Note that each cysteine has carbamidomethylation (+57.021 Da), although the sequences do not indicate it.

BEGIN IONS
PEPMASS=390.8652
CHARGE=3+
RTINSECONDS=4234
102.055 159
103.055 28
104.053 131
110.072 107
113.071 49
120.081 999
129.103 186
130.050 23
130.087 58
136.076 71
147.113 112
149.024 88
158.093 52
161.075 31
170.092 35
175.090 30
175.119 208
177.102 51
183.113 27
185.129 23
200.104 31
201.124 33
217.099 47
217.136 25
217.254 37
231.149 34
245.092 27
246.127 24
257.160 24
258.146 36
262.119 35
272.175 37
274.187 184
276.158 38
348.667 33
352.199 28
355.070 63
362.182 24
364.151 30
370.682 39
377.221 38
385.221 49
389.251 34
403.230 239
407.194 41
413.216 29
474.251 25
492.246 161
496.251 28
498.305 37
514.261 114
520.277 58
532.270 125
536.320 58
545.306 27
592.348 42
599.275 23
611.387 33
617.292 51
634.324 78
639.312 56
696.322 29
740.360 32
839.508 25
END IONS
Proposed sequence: KFTDFEEVR, probability 99%
Elemental formula: C53H79N13O17
Theoretical neutral mass: 1169.5717 Da
Precursor error: +1.8 ppm
Share of listed intensity explained: 52%
Bond coverage: 6 of 8
From protein: Dynamin-1 (DNM1, Q05193)
Position in protein: 90-98
Neutral mass: 1169.574 Da
Peak labels: 102.055 Imm-E, 120.081 Imm-F, 158.093 y1-NH3, 175.119 y1, 257.160 y2-NH3, 274.187 y2, 364.151 int(FTD), 377.221 b3, 385.221 y3-H2O, 403.230 y3, 492.246 b4, 514.261 y4-H2O, 532.270 y4, 639.312 b5

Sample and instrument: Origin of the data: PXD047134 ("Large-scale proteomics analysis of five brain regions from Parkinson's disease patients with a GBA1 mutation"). Derived from Homo sapiens. Sample details: material: brain tissue; clinical group: idiopathic Parkinson's disease. Peptides were produced with trypsin as the protease. Instrument: Q Exactive HF; fragmentation: HCD.